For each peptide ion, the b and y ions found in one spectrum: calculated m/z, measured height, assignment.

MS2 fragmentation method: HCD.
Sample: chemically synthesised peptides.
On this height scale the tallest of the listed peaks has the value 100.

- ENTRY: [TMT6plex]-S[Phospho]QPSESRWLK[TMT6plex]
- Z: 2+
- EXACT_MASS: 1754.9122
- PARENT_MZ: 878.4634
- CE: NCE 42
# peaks
1) 376.276|100% "y1"
2) 397.169|11% "b1"
3) 459.790|25% "y5++"
4) 489.360|50% "y2"
5) 524.311|4% "y6++"
6) 541.247|3% "b7++"
7) 616.353|22% "y8++"
8) 675.439|48% "y3"
9) 680.383|3% "y9++"
10) 831.540|4% "y4"
11) 918.572|31% "y5"
12) 1047.615|2% "y6"
13) 1134.647|3% "y7"
14) 1231.700|19% "y8"
15) 1359.758|2% "y9"

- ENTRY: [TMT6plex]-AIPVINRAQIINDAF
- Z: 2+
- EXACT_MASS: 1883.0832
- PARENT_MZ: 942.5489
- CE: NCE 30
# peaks
1) 166.086|1% "y1"
2) 237.123|1% "y2"
3) 301.207|57% "b1"
4) 414.291|100% "b2"
5) 466.193|1% "y4"
6) 497.324|4% "b7++"
7) 511.344|1% "b3"
8) 532.843|2% "b8++"
9) 579.277|1% "y5"
10) 596.872|6% "b9++"
11) 610.413|6% "b4"
12) 653.414|10% "b10++"
13) 709.956|15% "b11++"
14) 723.497|5% "b5"
15) 766.977|11% "b12++"
16) 824.491|100% "b13++"
17) 837.540|2% "b6"
18) 860.009|28% "b14++"
19) 1161.601|2% "y10"
20) 1192.736|2% "b9"
21) 1274.685|4% "y11"
22) 1305.820|3% "b10"
23) 1418.905|3% "b11"
24) 1470.806|55% "y13"
25) 1583.890|5% "y14"

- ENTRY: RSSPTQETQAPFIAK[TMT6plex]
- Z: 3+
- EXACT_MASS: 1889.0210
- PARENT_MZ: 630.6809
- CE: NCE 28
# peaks
1) 244.140|1% "b2"
2) 280.702|3% "y3++"
3) 331.172|7% "b3"
4) 354.236|1% "y4++"
5) 376.276|43% "y1"
6) 393.691|15% "b7++"
7) 402.763|83% "y5++"
8) 438.281|9% "y6++"
9) 444.215|20% "b8++"
10) 447.313|100% "y2"
11) 508.244|9% "b9++"
12) 529.273|11% "b5"
13) 543.762|48% "b10++"
14) 560.397|60% "y3"
15) 592.289|7% "b11++"
16) 657.331|21% "b6"
17) 665.823|3% "b12++"
18) 707.465|21% "y4"
19) 722.365|2% "b13++"
20) 786.374|17% "b7"
21) 804.518|91% "y5"
22) 875.555|8% "y6"
23) 887.422|8% "b8"
24) 1015.480|13% "b9"
25) 1086.517|41% "b10"
26) 1330.639|3% "b12"

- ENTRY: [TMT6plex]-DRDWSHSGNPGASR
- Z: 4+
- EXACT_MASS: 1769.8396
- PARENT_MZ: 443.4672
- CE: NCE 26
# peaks
1) 175.119|5% "y1"
2) 244.135|93% "y5++"
3) 262.151|4% "y2"
4) 301.156|3% "y6++"
5) 308.666|3% "b3++"
6) 333.188|14% "y3"
7) 342.837|7% "b6+++"
8) 371.847|13% "b7+++"
9) 373.183|2% "y8++"
10) 390.210|53% "y4"
11) 390.854|16% "b8+++"
12) 428.869|51% "b9+++"
13) 445.222|5% "b5++"
14) 461.220|3% "b10+++"
15) 480.227|3% "b11+++"
16) 487.262|67% "y5"
17) 513.751|29% "b6++"
18) 557.267|6% "b7++"
19) 585.778|21% "b8++"
20) 601.305|5% "y6"
21) 616.325|2% "b3"
22) 642.800|100% "b9++"
23) 658.327|4% "y7"

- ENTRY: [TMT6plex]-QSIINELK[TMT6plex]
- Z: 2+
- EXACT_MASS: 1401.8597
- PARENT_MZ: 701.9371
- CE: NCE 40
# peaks
1) 358.229|73% "b1"
2) 376.276|75% "y1"
3) 445.261|100% "b2"
4) 489.360|50% "y2"
5) 558.345|80% "b3"
6) 618.402|24% "y3"
7) 671.429|44% "b4"
8) 732.445|55% "y4"
9) 785.472|37% "b5"
10) 845.529|42% "y5"
11) 914.514|47% "b6"
12) 958.613|12% "y6"
13) 1027.599|18% "b7"
14) 1045.646|35% "y7"

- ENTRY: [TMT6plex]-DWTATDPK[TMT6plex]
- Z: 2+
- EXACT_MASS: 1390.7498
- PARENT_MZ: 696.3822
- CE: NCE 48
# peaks
1) 345.197|100% "b1"
2) 376.276|26% "y1"
3) 473.328|74% "y2"
4) 531.276|16% "b2"
5) 632.324|13% "b3"
6) 703.361|5% "b4"
7) 804.409|2% "b5"
8) 919.436|5% "b6"

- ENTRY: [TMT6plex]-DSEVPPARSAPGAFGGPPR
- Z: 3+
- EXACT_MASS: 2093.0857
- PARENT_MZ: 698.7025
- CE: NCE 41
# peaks
1) 175.119|17% "y1"
2) 272.172|6% "y2"
3) 345.197|22% "b1"
4) 369.224|10% "y3"
5) 426.246|5% "y4"
6) 428.227|5% "y9++"
7) 432.229|14% "b2"
8) 483.267|11% "y5"
9) 541.296|11% "b8++"
10) 561.272|100% "b3"
11) 584.812|6% "b9++"
12) 585.312|5% "y12++"
13) 620.330|7% "b10++"
14) 620.831|3% "y13++"
15) 630.336|10% "y6"
16) 660.340|92% "b4"
17) 669.357|5% "y14++"
18) 697.367|13% "b12++"
19) 701.373|6% "y7"
20) 717.884|39% "y15++"
21) 732.886|34% "b13++"
22) 757.393|5% "b5"
23) 758.394|13% "y8"
24) 767.418|24% "y16++"
25) 806.420|7% "b14++"
26) 831.939|4% "y17++"
27) 834.931|13% "b15++"
28) 855.447|45% "y9"
29) 863.442|40% "b16++"
30) 875.455|41% "y18++"
31) 925.483|5% "b7"
32) 926.484|16% "y10"
33) 960.494|9% "b18++"
34) 1013.516|25% "y11"
35) 1239.653|3% "b10"

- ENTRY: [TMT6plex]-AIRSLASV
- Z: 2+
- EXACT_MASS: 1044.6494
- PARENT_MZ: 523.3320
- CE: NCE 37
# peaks
1) 118.086|31% "y1"
2) 205.118|100% "y2"
3) 276.155|11% "y3"
4) 301.207|22% "b1"
5) 329.216|38% "b4++"
6) 385.758|26% "b5++"
7) 414.291|22% "b2"
8) 421.276|52% "b6++"
9) 464.793|83% "b7++"
10) 570.393|5% "b3"
11) 632.373|6% "y6"
12) 657.424|6% "b4"
13) 745.457|20% "y7"
14) 770.509|6% "b5"
15) 841.546|14% "b6"

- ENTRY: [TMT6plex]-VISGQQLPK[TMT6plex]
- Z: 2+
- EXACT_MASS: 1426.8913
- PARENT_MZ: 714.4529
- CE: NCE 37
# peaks
1) 329.239|49% "b1"
2) 376.276|14% "y1"
3) 442.323|23% "b2"
4) 473.328|100% "y2"
5) 529.355|13% "b3"
6) 586.413|13% "y3"
7) 842.493|39% "b6"
8) 899.551|4% "y6"
9) 955.577|21% "b7"
10) 986.583|9% "y7"
11) 1099.667|10% "y8"

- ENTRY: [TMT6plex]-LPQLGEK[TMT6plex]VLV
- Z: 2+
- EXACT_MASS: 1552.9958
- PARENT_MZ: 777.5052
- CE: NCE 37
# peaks
1) 231.170|7% "y2"
2) 343.254|100% "b1"
3) 440.307|2% "b2"
4) 568.366|8% "b3"
5) 606.382|10% "y9++"
6) 612.889|19% "b7++"
7) 662.424|22% "b8++"
8) 681.450|6% "b4"
9) 687.497|11% "y4"
10) 718.966|16% "b9++"
11) 738.471|2% "b5"
12) 816.539|3% "y5"
13) 867.514|6% "b6"
14) 873.561|17% "y6"
15) 986.645|11% "y7"
16) 1114.703|4% "y8"
17) 1211.756|56% "y9"